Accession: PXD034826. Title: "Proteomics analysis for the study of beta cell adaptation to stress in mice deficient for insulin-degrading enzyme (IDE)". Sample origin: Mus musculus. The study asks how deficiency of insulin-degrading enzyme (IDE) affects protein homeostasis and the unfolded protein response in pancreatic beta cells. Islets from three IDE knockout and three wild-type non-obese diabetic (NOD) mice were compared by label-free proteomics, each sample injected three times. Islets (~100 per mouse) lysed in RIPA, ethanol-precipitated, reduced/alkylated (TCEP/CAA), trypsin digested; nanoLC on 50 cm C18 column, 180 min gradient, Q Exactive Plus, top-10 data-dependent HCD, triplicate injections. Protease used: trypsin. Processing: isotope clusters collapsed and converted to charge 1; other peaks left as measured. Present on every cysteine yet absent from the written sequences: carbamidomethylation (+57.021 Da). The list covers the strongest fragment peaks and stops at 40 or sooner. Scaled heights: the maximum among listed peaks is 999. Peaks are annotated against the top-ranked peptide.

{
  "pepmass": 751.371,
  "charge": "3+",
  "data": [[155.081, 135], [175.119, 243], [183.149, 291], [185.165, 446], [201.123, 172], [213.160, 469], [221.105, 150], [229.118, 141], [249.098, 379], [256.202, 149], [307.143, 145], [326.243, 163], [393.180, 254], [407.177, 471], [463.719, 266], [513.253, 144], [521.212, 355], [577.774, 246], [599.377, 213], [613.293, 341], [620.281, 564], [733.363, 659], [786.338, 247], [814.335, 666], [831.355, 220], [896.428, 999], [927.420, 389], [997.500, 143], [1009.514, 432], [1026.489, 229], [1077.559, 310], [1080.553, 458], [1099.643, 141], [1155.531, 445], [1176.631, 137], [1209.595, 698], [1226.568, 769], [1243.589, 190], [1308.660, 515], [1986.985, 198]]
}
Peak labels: none made
Peptide candidates: no peptide assigned
Measured neutral mass: 2251.091 Da